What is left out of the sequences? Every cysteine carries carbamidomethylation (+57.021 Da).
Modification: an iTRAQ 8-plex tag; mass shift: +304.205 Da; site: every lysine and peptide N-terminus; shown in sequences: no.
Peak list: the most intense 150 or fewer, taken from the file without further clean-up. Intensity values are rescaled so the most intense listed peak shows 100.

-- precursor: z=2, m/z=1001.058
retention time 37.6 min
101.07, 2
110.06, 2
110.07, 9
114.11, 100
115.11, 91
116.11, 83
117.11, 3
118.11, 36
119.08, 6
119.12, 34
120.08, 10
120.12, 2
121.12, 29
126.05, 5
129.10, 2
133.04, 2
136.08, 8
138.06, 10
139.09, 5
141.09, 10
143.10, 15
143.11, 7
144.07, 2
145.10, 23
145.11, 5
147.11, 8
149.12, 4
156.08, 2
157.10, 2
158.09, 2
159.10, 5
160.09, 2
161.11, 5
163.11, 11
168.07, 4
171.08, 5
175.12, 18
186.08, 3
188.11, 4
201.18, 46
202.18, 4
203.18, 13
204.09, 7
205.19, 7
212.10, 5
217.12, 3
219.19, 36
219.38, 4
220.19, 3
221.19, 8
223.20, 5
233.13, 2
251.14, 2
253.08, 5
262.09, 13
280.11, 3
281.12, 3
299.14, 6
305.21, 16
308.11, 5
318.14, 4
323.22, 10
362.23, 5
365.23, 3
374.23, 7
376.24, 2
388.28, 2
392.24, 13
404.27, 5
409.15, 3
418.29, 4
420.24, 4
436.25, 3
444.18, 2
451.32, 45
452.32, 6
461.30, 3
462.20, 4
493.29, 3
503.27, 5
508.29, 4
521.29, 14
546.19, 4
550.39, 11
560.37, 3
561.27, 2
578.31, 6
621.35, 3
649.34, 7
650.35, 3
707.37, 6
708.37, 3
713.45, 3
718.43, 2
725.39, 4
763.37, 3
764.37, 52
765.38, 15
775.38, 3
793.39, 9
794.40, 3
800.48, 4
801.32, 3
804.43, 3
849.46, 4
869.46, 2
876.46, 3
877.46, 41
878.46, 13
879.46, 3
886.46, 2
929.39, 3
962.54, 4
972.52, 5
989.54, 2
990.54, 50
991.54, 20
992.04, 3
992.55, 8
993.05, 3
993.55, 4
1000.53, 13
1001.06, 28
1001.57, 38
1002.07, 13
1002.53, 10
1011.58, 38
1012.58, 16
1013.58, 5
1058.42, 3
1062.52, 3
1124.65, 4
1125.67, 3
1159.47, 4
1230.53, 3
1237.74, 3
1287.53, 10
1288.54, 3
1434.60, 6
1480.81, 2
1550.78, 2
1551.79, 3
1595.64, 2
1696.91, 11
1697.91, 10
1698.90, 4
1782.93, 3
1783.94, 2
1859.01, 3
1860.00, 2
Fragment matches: 451.32 is y(1); 550.39 is y(2); 713.45 is y(3); 800.48 is y(4); 1011.58 is y(6); 1124.65 is y(7); 1237.74 is y(8); 1480.81 is y(11); 392.24 is b(1); 521.29 is b(2); 578.31 is b(3); 649.34 is b(4); 764.37 is b(5); 877.46 is b(6); 990.54 is b(7); 1550.78 is b(12); 503.27 is b(2)-18; 972.52 is b(7)-18; 493.29 is a(2); 621.35 is a(4); 849.46 is a(6); 962.54 is a(7); 1001.06 is precursor^2+; 281.12 is int PNS-18; 299.14 is int PNS; 462.20 is int PNSY; 561.27 is int PNSYV; 136.08 is immonium Y; 305.21 is tag ion; 114.11 is reporter; 115.11 is reporter; 116.11 is reporter; 117.11 is reporter; 118.11 is reporter; 119.12 is reporter; 120.12 is reporter; 121.12 is reporter; 452.32 is y(1) M+1; 650.35 is b(4) M+1; 765.38 is b(5) M+1; 878.46 is b(6) M+1; 879.46 is b(6) M+2; 991.54 is b(7) M+1; 992.55 is b(7) M+2; 1001.57 is precursor^2+ M+1; 1002.07 is precursor^2+ M+2; 1012.58 is y(6) M+1; 1013.58 is y(6) M+2; 1551.79 is b(12) M+1
Putative IDs: {"SEGADIIPNSYVK": 0.99}
Modified residues: only the fixed ones
Molecular formula: C75[13C]14H145N21[15N]2O28
Share of listed intensity explained: 61%
Cleavages seen: 11 of 12
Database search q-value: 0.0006
Neutral mass: 2000.101 Da
Order not shown by the fragments: P8-N9

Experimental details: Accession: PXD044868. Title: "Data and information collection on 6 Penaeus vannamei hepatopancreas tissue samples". Species sampled: Penaeus vannamei. Experimental condition: material: hepatopancreas; treatment: white spot syndrome virus infection; time: 12 h post infection. The protease here was trypsin. The instrument was Q Exactive HF.